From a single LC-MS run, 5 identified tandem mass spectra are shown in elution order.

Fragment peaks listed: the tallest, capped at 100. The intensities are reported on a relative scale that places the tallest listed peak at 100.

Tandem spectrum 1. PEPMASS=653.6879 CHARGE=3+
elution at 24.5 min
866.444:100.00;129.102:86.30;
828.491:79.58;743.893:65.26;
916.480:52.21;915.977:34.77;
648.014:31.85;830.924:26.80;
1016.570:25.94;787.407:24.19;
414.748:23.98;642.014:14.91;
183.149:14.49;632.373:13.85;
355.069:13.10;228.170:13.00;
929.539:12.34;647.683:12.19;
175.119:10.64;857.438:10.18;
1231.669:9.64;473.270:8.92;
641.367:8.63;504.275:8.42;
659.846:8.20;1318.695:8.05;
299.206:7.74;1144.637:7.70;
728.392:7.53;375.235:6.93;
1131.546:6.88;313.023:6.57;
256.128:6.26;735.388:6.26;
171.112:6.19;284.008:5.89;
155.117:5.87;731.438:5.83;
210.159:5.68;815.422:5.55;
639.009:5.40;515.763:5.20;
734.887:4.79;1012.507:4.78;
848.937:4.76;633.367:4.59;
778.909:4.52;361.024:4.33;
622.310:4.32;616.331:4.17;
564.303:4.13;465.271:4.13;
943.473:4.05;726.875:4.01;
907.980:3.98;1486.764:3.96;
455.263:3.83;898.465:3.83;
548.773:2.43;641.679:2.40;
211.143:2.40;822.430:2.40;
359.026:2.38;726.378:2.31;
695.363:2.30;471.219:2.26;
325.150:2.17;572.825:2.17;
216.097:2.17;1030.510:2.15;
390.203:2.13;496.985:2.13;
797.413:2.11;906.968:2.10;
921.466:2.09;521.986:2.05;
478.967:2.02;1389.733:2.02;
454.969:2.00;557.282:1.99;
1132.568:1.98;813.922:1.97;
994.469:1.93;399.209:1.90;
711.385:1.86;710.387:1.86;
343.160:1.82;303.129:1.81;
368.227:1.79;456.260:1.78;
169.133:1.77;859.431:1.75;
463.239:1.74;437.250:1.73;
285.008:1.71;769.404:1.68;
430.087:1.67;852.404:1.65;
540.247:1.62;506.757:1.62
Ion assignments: internal-VA = 171.112; y1 = 175.119; b2-H2O = 210.159; b2-NH3 = 211.143; internal-SQ = 216.097; b2 = 228.170; internal-SPA = 256.128; b3 = 299.206; internal-SSQ = 303.129; internal-ASSP = 343.160; b4-H2O = 368.227; y3 = 375.235; b9-H2O^2+ = 399.209; y7^2+ = 414.748; b5-H2O = 455.263; b10-H2O^2+ = 463.239; y8^2+ = 465.271; internal-PASSQ = 471.219; b5 = 473.270; y4 = 504.275; b11-H2O^2+ = 506.757; b11^2+ = 515.763; b12-H2O^2+ = 557.282; y10-NH3^2+ = 564.303; y10^2+ = 572.825; y11^2+ = 616.331; y5 = 632.373; b7 = 641.367; precursor-H2O^3+ = 647.683; precursor-NH3^3+ = 648.014; y12^2+ = 659.846; y13^2+ = 695.363; b8-H2O = 710.387; b8 = 728.392; y6 = 731.438; y14-H2O^2+ = 734.887; y14-NH3^2+ = 735.388; y14^2+ = 743.893; y15-NH3^2+ = 778.909; y15^2+ = 787.407; b9-H2O = 797.413; b9 = 815.422; y7 = 828.491; y16^2+ = 830.924; y17-H2O^2+ = 857.438; y17^2+ = 866.444; y18-H2O^2+ = 906.968; y18^2+ = 915.977; y18^2+ isotope = 916.480; y8 = 929.539; b10 = 943.473; b11-H2O = 1012.507; y9 = 1016.570; b11 = 1030.510; b12 = 1131.546; y10 = 1144.637; y11 = 1231.669; y12 = 1318.695; y13 = 1389.733; y14 = 1486.764
Best hit: KVASSPASSQSTPVKETVR
Estimated confidence: near certain
Mods: none
Theoretical neutral mass: 1958.0433 Da
Precursor mass error: -0.7 ppm
Source protein: MORC family CW-type zinc finger protein 1 (MORC1, Q86VD1)

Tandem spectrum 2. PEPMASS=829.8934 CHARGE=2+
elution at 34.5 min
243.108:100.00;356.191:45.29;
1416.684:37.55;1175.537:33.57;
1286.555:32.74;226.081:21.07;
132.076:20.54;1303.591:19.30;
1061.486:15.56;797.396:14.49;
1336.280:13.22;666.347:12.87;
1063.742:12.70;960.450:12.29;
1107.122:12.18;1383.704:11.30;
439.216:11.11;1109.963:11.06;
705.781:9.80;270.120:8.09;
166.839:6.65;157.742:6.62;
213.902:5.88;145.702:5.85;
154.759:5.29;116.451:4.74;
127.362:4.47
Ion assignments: b2-NH3 = 226.081; b2 = 243.108; b3 = 356.191; y3 = 439.216; y5 = 666.347; y6 = 797.396; y7 = 960.450; y8 = 1061.486; y9 = 1175.537; y10-NH3 = 1286.555; y10 = 1303.591; y11 = 1416.684
Best hit: NQIQNTYMVQYEK
Estimated confidence: near certain
Mods: none
Theoretical neutral mass: 1657.7770 Da
Precursor mass error: -2.9 ppm
Source protein: MORC family CW-type zinc finger protein 1 (MORC1, Q86VD1)

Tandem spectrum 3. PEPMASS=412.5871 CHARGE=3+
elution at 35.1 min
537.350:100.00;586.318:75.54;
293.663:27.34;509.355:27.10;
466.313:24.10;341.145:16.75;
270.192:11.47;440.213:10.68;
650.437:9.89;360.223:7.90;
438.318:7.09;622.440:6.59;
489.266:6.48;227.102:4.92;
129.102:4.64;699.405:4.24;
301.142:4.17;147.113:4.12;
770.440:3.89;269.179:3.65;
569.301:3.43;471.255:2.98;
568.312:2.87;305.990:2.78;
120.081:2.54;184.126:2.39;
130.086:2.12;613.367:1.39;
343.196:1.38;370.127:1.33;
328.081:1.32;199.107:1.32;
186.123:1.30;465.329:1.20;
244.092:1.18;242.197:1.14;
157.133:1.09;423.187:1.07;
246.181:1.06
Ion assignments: y1-H2O = 129.102; y1-NH3 = 130.086; y1 = 147.113; b3^2+ = 184.126; internal-PE-CO = 199.107; internal-PE = 227.102; a2 = 242.197; internal-EN = 244.092; y2 = 246.181; b5^2+ = 269.179; b2 = 270.192; y5^2+ = 293.663; internal-PEN = 341.145; y3-NH3 = 343.196; y3 = 360.223; a4 = 438.318; internal-PENV = 440.213; b4 = 466.313; y4-H2O = 471.255; y4 = 489.266; a5 = 509.355; b5 = 537.350; y5-H2O = 568.312; y5 = 586.318; a6 = 622.440; b6 = 650.437; y6 = 699.405; y7 = 770.440
Best hit: RIPVALPENVK
Estimated confidence: near certain
Mods: none
Theoretical neutral mass: 1234.7398 Da
Precursor mass error: -0.2 ppm
Source protein: MORC family CW-type zinc finger protein 1 (MORC1, Q86VD1)

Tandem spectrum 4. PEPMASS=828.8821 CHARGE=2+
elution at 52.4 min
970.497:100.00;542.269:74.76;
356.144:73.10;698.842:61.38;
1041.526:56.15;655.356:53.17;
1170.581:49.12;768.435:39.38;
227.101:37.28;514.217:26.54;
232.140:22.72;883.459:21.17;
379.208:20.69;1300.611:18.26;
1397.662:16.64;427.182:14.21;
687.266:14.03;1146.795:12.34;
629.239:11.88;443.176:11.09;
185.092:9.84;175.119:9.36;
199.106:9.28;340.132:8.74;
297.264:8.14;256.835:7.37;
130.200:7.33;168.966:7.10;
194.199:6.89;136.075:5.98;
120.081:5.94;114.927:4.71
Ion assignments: imm. F = 120.081; imm. Y = 136.075; y1 = 175.119; internal-SP = 185.092; internal-PE-CO = 199.106; internal-PE = 227.101; y2 = 232.140; b3-H2O = 340.132; internal-PEE = 356.144; y3 = 379.208; internal-PEEA = 427.182; internal-SPEE = 443.176; internal-PEEAS = 514.217; y4 = 542.269; internal-PEEASD = 629.239; y5 = 655.356; b6 = 687.266; y12^2+ = 698.842; y6 = 768.435; y7 = 883.459; y8 = 970.497; y9 = 1041.526; y10 = 1170.581
Best hit: [+42.0106]-MSPEEASDIIYFGR
Estimated confidence: near certain
Mods: acetylation on the N-terminus
Theoretical neutral mass: 1655.7501 Da
Precursor mass error: -0.3 ppm
Source protein: MORC family CW-type zinc finger protein 1 (MORC1, Q86VD1)

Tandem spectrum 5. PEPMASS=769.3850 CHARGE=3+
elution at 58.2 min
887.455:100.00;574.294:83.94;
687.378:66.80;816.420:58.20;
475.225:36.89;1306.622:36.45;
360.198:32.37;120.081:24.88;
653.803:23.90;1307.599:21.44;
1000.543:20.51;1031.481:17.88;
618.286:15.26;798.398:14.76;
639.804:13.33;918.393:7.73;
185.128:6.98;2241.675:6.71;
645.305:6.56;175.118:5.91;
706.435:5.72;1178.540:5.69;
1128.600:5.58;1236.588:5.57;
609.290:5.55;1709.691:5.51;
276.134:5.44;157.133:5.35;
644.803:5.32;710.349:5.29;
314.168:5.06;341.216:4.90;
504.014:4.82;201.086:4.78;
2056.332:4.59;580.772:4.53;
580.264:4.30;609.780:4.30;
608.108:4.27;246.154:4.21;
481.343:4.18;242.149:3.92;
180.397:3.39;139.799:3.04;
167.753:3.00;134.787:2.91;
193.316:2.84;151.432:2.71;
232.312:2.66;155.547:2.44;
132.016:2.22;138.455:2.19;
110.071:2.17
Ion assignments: imm. H = 110.071; imm. F = 120.081; internal-AL-CO = 157.133; y1 = 175.118; internal-AL = 185.128; internal-AE = 201.086; internal-GAL = 242.149; y2 = 246.154; internal-FGA = 276.134; internal-LAE = 314.168; y3 = 360.198; y4 = 475.225; y5 = 574.294; b10-H2O^2+ = 580.772; b11-NH3^2+ = 609.780; b11^2+ = 618.286; b12-H2O^2+ = 644.803; b12-H2O^2+ isotope = 645.305; b12^2+ = 653.803; y6 = 687.378; b13^2+ = 710.349; y7 = 816.420; y8 = 887.455; b8 = 918.393; y9 = 1000.543; b9 = 1031.481; y11 = 1128.600; b10 = 1178.540
Best hit: TNSTTHEFLFGALAELVDNAR
Estimated confidence: near certain
Mods: none
Theoretical neutral mass: 2305.1339 Da
Precursor mass error: -0.3 ppm
Source protein: ATPase MORC2 (MORC2, Q9Y6X9)

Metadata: The sample was taken from Homo sapiens. Precursor fragmentation: HCD.